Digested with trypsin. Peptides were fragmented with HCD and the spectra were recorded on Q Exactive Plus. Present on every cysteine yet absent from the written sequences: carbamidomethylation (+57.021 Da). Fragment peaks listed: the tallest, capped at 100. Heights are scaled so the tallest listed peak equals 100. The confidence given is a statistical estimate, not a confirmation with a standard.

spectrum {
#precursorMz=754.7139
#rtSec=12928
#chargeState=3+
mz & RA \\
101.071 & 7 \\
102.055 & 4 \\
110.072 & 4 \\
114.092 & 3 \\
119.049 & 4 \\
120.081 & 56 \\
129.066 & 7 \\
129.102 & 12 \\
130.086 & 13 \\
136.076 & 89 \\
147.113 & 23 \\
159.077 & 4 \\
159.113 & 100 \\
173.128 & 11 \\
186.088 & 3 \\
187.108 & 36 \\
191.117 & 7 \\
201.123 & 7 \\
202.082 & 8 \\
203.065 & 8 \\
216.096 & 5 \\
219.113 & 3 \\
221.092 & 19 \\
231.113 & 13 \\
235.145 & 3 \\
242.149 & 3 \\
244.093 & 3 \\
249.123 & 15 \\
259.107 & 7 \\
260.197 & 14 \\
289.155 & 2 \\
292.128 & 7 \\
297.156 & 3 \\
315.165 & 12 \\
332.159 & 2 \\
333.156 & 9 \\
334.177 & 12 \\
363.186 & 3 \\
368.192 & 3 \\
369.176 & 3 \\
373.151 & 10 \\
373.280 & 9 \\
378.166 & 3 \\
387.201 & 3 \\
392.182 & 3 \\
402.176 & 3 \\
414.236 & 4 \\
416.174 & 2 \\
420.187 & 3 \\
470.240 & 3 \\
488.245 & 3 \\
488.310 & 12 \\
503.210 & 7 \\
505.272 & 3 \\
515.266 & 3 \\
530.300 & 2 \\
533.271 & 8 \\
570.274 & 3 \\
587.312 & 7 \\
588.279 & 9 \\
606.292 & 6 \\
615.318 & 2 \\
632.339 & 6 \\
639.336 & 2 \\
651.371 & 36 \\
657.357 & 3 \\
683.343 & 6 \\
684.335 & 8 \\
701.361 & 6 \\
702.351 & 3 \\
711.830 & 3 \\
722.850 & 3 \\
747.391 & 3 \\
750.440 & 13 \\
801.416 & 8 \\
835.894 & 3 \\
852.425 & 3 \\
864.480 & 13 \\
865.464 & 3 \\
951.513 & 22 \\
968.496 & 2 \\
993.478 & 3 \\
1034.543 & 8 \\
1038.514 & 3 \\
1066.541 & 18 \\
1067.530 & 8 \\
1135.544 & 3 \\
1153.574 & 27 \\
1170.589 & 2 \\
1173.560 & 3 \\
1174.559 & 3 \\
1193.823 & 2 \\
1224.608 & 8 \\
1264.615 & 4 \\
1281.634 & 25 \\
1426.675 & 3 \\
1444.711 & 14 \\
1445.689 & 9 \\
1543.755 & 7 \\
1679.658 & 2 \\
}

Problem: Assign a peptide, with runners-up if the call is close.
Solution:
- SVFANSLVYGASDSNVYDLLK (0.99)

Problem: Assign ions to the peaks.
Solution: int. GA-CO at 101.071, imm F at 120.081, int. GA at 129.066, y1-H2O at 129.102, y1-NH3 at 130.086, imm Y at 136.076, y1 at 147.113, int. AS at 159.077, a2 at 159.113, int. SL-CO at 173.128, int. AN at 186.088, b2 at 187.108, int. FA-CO at 191.117, int. SL at 201.123, int. NS at 202.082, int. SD at 203.065, int. GAS at 216.096, int. FA at 219.113, int. YG at 221.092, y2 at 260.197, int. YGA at 292.128, int. NSL-H2O at 297.156, int. NSL at 315.165, int. FAN at 333.156, b3 at 334.177, y3 at 373.280, int. VYD at 378.166, b4-H2O at 387.201, int. YDL at 392.182, int. NSLV at 414.236, int. DSNV at 416.174, int. FANS at 420.187, y4 at 488.310, b6-H2O at 588.279, b6 at 606.292, y5 at 651.371, b7-H2O at 701.361, b7-NH3 at 702.351, y13++ at 722.850, y6 at 750.440, b8-NH3 at 801.416, y7 at 864.480, y8 at 951.513, b10 at 1038.514, y9 at 1066.541, y10 at 1153.574, y11 at 1224.608, y12-NH3 at 1264.615, y12 at 1281.634, y13-H2O at 1426.675, y13 at 1444.711, y14 at 1543.755

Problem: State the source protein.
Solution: Somatotropin (GH1, P01241), residues 121 to 141.

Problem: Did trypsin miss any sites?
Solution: The peptide contains none.

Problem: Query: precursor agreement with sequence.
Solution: Calculated m/z: 754.7145; error: -0.8 ppm.

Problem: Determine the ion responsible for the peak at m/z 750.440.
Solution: The peak at m/z 750.440 is y6: the last 6 residues (VYDLLK), charge 1+.